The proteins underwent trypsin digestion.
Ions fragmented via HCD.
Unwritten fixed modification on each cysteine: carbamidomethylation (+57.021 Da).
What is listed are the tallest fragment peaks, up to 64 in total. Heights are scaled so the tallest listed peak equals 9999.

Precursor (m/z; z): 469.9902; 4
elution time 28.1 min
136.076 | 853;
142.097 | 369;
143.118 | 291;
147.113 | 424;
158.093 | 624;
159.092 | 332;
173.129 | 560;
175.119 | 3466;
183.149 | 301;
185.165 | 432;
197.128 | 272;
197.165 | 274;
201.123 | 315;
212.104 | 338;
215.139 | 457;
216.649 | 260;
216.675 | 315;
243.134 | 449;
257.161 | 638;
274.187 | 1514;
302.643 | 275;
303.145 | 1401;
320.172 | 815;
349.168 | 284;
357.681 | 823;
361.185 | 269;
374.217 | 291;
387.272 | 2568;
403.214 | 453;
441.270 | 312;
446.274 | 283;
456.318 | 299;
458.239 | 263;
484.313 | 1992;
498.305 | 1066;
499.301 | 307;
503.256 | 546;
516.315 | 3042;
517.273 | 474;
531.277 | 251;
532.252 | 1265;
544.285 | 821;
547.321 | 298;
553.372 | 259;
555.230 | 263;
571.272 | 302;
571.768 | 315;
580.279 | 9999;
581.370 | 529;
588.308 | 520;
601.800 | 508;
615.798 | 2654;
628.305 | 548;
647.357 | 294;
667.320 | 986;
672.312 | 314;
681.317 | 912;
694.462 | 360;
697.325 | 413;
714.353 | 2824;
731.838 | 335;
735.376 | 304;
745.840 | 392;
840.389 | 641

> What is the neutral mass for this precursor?
The m/z less the proton mass (1.00728), all multiplied by 4, is 1875.932 Da.

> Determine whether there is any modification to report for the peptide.
No, there is none to report.

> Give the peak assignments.
175.119 → y1
274.187 → y2
387.272 → y3
516.315 → y4
647.357 → y5
320.172 → b2
532.252 → b4
458.239 → b7^2
580.279 → b9^2
615.798 → b10^2
681.317 → b11^2
745.840 → b12^2
158.093 → y1-NH3
257.161 → y2-NH3
498.305 → y4-H2O
303.145 → b2-NH3
628.305 → b5-NH3
571.272 → b9-H2O^2
571.768 → b9-NH3^2
672.312 → b11-H2O^2
215.139 → int EL-CO
243.134 → int EL
136.076 → Imm-Y

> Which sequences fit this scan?
YRPDLNREDAMELVR (0.99)
Probably co-isolated: KIEIPLPNEQAR [z=3] - y3 374.217, b4 484.313, y4 503.256, b5 581.370, y6 714.353